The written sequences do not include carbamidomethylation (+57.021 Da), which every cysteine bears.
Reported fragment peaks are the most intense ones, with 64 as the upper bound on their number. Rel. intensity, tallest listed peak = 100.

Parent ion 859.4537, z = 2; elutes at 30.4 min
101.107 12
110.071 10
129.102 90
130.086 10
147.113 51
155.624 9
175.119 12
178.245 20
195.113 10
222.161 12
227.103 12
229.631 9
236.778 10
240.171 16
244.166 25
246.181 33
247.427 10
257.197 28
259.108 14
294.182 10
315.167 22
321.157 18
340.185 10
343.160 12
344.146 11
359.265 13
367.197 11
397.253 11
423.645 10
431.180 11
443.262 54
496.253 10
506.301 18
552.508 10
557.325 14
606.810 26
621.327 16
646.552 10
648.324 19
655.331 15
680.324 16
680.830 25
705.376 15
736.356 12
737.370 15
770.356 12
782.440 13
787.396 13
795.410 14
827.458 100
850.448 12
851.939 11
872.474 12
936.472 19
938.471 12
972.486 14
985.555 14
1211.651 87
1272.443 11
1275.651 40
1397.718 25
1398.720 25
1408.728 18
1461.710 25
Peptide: KKGEPELSLDDM[+15.9949]LVK
Confidence: 0.99
Modified residues: oxidation on M12 | Chemical formula: C74H128N18O26S | Precursor error: -2.3 ppm | Matched intensity: 70% | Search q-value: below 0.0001 | Order not fixed by the main ion series: G3-E4, P5-L7, S8-L9
Identified fragments: a1 at 101.107, y1-H2O at 129.102, y1-NH3 at 130.086, y1 at 147.113, b2-NH3 at 240.171, y2 at 246.181, b2 at 257.197, int(KGE) at 315.167, int(PEL) at 340.185, int(LDD) at 344.146, y3 at 359.265, int(SLDD) at 431.180, b4 at 443.262, y4 at 506.301, b11^2+ at 606.810, y5 at 621.327, int(PELSLD) at 655.331, b12^2+ at 680.324, b12^2+ iso1 at 680.830, y6 at 736.356, b7 at 782.440, y14^2+ at 795.410, p-CH4SO^2+ at 827.458, p-H2O^2+ at 850.448, y8-CH4SO at 872.474, y8 at 936.472, y9-CH4SO at 985.555, y11-CH4SO at 1211.651, y11 at 1275.651, y13-CH4SO at 1397.718, y13-CH4SO iso1 at 1398.720, b13-CH4SO at 1408.728, y13 at 1461.710

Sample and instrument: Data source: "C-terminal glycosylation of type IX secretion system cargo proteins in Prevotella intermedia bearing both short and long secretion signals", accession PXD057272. The sample was prepared from Prevotella intermedia ATCC 25611 = DSM 20706. The sample: strain: ATCC 25611; medium: brain-heart infusion and tryptic soy broth with hemin, vitamin K and cysteine; time: 24 h growth. The proteins were cleaved with trypsin. The peptides were measured on Orbitrap Fusion Lumos.